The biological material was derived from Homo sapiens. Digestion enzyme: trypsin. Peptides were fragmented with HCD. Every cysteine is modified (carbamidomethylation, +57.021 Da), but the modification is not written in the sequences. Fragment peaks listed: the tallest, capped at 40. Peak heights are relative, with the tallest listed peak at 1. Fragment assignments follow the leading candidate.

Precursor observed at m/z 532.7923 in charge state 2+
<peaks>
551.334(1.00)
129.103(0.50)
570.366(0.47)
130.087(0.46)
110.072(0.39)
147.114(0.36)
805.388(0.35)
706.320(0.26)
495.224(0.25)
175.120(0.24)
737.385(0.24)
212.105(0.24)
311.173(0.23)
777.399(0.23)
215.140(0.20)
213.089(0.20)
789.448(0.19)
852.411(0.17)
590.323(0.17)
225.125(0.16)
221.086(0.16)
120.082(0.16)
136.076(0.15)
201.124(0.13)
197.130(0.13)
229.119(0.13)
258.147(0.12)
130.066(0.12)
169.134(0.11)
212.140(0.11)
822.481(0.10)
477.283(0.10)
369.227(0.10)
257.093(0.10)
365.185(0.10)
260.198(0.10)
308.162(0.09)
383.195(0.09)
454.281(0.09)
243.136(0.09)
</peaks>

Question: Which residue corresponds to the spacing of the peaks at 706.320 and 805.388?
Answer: They sit 99.068 apart, and that matches valine (V) (residue mass 99.068).

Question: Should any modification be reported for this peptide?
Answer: Yes, namely acetylation on the N-terminus.

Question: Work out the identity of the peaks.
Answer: 147.114 is y1; 260.198 is y2; 570.366 is y5; 243.136 is b2; 495.224 is b4; 706.320 is b6; 805.388 is b7; 129.103 is y1-H2O; 130.087 is y1-NH3; 225.125 is b2-H2O; 215.140 is a2; 777.399 is a7; 311.173 is internal PNV; 110.072 is H immonium

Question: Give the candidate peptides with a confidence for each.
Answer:
1. [Acetyl]-SLDHPNVLK | 0.99

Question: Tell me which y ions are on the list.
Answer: y1, y2 and y5.